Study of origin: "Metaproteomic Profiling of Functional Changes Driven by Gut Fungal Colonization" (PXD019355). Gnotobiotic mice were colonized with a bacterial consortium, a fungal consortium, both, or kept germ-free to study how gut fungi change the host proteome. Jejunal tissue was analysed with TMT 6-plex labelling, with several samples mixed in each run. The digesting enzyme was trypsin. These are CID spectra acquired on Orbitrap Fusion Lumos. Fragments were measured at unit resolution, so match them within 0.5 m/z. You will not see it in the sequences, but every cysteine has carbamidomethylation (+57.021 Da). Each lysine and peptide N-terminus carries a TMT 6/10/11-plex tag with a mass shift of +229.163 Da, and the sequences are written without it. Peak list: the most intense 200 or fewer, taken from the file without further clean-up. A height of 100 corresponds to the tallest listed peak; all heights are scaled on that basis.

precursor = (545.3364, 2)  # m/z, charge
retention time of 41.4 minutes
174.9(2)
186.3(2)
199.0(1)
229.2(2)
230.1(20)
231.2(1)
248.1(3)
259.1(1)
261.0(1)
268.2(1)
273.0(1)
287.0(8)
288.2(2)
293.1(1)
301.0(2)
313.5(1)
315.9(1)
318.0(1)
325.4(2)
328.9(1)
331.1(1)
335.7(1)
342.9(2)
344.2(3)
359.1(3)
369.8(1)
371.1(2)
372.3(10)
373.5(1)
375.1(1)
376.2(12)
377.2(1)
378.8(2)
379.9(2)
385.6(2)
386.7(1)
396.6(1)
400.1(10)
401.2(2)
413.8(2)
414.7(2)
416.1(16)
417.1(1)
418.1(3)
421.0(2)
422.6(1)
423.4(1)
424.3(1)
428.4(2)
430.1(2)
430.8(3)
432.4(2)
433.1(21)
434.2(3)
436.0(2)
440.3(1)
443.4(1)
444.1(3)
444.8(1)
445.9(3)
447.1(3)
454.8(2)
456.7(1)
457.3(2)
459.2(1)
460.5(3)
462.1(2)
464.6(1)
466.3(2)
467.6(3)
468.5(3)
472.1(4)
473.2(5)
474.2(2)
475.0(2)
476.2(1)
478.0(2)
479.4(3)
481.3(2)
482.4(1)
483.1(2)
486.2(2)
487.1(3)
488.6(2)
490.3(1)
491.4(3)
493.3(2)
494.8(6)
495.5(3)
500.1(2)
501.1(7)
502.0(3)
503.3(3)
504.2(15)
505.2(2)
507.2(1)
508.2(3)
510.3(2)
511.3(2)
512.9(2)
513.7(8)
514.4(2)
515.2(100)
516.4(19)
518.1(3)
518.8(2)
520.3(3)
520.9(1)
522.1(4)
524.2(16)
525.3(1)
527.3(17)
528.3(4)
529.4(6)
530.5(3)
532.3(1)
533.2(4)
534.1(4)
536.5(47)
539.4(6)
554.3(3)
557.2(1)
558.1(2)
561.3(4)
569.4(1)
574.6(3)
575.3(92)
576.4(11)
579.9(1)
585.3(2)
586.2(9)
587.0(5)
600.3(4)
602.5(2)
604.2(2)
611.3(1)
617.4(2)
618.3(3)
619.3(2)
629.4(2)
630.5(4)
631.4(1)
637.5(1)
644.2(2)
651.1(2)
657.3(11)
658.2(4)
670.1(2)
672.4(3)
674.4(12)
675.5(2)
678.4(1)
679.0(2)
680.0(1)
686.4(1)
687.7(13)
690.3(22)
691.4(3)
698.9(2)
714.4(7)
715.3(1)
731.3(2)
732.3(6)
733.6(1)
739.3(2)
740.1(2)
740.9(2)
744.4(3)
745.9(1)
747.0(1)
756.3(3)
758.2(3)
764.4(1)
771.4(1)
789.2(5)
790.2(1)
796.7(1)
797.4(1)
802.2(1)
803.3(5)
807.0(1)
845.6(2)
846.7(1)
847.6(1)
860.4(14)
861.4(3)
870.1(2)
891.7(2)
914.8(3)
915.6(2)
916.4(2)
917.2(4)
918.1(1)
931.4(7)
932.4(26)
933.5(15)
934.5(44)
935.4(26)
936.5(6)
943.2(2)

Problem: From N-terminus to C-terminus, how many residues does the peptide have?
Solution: Length: 7 residues.

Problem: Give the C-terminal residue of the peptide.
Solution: Lysine [K].

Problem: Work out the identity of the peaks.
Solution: y1 at 376.2, y2 at 433.1, y3 at 504.2, y4 at 575.3, y5 at 690.3, y6 at 803.3, b1 at 287.0, b2 at 400.1, b3 at 515.2, b4 at 586.2, b5 at 657.3, y2-NH3 at 416.1, a2 at 372.3, precursor-H2O++ at 536.5, y1 13C at 377.2, b2 13C at 401.2, y2-NH3 13C at 417.1, y2 13C at 434.2, y3 13C at 505.2, b3 13C at 516.4, y4 13C at 576.4, b5 13C at 658.2, y5 13C at 691.4

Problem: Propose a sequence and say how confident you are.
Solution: GLDAAGK - very strong, 99%

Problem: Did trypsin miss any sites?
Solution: No missed sites.